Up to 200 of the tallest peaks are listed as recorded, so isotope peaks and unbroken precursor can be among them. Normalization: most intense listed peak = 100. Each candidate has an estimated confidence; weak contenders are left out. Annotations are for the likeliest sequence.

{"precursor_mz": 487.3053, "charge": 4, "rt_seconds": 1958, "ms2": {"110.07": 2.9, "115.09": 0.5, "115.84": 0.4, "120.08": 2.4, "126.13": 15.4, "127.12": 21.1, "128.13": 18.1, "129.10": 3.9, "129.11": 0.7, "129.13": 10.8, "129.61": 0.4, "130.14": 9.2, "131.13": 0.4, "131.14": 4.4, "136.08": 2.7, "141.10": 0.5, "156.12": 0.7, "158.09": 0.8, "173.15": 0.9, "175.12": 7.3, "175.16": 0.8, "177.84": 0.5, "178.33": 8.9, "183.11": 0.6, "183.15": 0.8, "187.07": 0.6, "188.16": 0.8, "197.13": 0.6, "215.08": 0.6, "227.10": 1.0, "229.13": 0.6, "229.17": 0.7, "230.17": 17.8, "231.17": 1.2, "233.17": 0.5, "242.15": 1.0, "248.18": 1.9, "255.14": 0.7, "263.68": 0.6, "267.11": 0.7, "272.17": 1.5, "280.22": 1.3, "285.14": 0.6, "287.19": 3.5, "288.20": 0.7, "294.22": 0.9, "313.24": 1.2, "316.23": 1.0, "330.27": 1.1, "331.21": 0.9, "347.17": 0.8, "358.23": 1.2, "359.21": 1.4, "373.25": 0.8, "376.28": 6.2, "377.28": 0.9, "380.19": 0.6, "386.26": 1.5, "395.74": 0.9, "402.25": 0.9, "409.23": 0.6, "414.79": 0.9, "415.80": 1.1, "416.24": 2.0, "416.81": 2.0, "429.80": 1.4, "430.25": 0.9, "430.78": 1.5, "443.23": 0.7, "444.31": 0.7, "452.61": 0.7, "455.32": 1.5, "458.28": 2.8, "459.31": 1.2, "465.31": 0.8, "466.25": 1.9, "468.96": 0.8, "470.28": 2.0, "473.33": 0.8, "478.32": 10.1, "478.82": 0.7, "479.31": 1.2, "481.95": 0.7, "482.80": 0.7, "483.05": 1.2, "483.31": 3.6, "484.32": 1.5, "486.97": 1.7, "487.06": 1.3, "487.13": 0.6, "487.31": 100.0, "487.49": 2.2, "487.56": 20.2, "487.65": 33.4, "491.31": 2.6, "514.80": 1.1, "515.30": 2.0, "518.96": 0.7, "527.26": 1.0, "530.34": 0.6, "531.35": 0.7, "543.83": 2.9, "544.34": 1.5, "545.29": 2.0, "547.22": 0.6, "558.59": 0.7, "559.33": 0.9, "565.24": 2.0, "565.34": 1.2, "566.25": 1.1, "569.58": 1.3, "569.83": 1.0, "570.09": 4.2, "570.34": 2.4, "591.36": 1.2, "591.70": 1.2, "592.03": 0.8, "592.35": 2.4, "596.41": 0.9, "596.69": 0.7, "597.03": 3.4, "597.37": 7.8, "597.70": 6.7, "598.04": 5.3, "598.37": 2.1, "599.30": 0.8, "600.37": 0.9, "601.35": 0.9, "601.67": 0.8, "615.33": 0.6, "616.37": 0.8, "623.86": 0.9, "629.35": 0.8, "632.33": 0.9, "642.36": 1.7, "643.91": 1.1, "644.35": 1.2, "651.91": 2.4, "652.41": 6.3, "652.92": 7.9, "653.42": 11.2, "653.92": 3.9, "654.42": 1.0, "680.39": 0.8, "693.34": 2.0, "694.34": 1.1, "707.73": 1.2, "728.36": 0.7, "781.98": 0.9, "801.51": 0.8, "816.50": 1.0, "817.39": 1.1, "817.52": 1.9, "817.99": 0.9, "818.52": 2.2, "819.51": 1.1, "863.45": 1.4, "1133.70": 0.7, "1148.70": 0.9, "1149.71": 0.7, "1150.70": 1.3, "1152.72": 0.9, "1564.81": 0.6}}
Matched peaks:
- 175.12: y1+ +R
- 430.78: y5++
- 623.86: y8++ +QEE
- 416.24: y8+++
- 680.39: y9++ +I
- 294.22: b1++ +(tmt)-K(tmt)
- 414.79: b3++ +IQ
- 479.31: b4++ +E
- 543.83: b5++ +E
- 600.37: b6++ +I
- 591.36: b9+++ +SQK(tmt)
- 158.09: y1-NH3+
- 615.33: y8-NH3++
- 482.80: prec-H2O++++
- 483.05: prec-NH3++++
- 230.17: tag ion
- 126.13: tag reporter
- 127.12: tag reporter
- 128.13: tag reporter
- 129.13: tag reporter
- 130.14: tag reporter
- 131.13: tag reporter
- 131.14: tag reporter
- 231.17: tag ion isotope
- 544.34: b5++ isotope
Best candidate: (tmt)-K(tmt)IQEEISQK(tmt)R (90%)
Mods: a TMT 6/10/11-plex tag on the N-terminus, a TMT 6/10/11-plex tag on K1 and a TMT 6/10/11-plex tag on K9
Formula: C77[13C]12H155N20[15N]3O24
Precursor mass error: -0.4 ppm
Explained intensity: 24%
Cleavages seen: 7 of 9
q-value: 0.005
Measured neutral mass: 1945.192 Da

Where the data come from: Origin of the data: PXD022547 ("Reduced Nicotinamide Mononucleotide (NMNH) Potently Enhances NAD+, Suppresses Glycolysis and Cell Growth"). Sample: Homo sapiens. Sample details: material: cultured cells. Digestion protease: trypsin. Which instrument and fragmentation? Orbitrap Fusion Lumos and HCD.